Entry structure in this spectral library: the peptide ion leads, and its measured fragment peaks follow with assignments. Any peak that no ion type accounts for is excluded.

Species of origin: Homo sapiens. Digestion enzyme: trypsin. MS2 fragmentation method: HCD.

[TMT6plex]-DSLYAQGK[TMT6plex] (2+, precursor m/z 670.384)
136.076 = 18 imm Y
230.170 = 100 whole tag
345.197 = 79 b1+
376.276 = 19 y1+
404.234 = 39 a2+
432.229 = 95 b2+
433.297 = 38 y2+
517.319 = 45 a3+
545.313 = 62 b3+
561.356 = 14 y3+
632.394 = 20 y4+
680.381 = 21 a4+
708.378 = 38 b4+
779.413 = 9 b5+
795.457 = 9 y5+
Est. probability: 0.99

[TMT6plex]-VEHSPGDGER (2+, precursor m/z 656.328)
110.071 = 18 imm H
158.093 = 10 y1-NH3+
175.119 = 54 y1+
230.170 = 100 whole tag
301.244 = 21 a1+
329.239 = 20 b1+
354.140 = 8 internal-EHS
361.183 = 60 y3+
430.288 = 8 a2+
458.281 = 37 b2+
567.349 = 13 a3+
595.339 = 16 b3+
630.281 = 12 y6+
647.822 = 11 parent-NH3++
654.376 = 11 a4+
682.372 = 21 b4+
717.317 = 13 y7+
854.377 = 25 y8+
951.481 = 9 b7+
983.415 = 9 y9+
Est. probability: 0.99